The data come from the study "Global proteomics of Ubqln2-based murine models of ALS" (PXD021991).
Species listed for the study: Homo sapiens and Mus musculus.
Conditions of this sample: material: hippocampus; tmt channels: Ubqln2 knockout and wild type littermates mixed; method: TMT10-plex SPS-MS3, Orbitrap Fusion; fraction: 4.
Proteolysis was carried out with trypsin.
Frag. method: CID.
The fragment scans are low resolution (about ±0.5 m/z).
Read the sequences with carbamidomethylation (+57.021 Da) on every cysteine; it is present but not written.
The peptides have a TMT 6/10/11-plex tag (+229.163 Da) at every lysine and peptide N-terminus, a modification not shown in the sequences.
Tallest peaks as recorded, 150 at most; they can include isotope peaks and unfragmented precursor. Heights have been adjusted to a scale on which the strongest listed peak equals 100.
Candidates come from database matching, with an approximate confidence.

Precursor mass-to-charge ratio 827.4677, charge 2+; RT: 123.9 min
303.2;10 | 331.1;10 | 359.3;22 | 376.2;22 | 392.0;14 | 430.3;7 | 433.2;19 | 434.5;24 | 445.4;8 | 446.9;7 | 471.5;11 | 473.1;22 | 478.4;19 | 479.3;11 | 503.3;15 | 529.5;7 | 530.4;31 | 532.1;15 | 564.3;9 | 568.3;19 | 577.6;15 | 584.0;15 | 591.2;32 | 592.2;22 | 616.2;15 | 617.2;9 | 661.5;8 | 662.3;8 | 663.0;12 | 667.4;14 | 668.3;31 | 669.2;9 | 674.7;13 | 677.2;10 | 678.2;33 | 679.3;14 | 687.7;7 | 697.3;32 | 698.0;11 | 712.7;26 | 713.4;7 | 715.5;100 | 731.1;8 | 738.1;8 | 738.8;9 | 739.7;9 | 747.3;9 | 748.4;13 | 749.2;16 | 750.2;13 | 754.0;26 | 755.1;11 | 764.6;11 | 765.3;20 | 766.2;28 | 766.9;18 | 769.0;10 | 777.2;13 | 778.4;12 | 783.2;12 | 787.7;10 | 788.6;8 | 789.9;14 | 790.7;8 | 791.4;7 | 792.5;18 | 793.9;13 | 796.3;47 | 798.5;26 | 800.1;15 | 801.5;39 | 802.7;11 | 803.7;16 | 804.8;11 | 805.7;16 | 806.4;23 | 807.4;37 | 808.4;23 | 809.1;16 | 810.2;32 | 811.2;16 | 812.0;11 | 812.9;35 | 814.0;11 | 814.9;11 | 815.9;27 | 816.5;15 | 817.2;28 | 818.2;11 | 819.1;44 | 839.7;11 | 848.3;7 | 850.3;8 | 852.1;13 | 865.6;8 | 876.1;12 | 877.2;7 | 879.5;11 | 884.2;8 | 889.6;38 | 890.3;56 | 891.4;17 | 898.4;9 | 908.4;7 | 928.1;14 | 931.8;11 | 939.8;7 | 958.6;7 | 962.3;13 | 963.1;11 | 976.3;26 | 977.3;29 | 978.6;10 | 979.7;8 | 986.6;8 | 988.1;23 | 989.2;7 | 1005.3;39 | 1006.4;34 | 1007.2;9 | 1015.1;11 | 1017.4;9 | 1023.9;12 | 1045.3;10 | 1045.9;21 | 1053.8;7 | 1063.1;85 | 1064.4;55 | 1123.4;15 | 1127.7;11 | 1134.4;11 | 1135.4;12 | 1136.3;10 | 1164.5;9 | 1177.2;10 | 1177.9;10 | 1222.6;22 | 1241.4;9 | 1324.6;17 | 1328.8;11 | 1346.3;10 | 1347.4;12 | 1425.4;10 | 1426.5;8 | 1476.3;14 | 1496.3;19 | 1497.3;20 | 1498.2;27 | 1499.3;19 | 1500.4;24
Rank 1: TFLSSPMEVGK 99%
Matched intensity: 9%; Backbone bonds with an ion: 6 of 10; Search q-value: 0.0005; Measured neutral mass: 1652.921 Da; Stretches of unproven order: F2-L3, P6-V9
Interpreted peaks: p-NH3(2+) at 819.1 | b4 at 678.2 | b3 at 591.2 | y7 at 976.3 | y1 at 376.2 | b5 at 765.3 | y2 at 433.2 | y3 or y8(2+) at 532.1 | b4 13C at 679.3 | b1 at 331.1 | y10(2+) at 662.3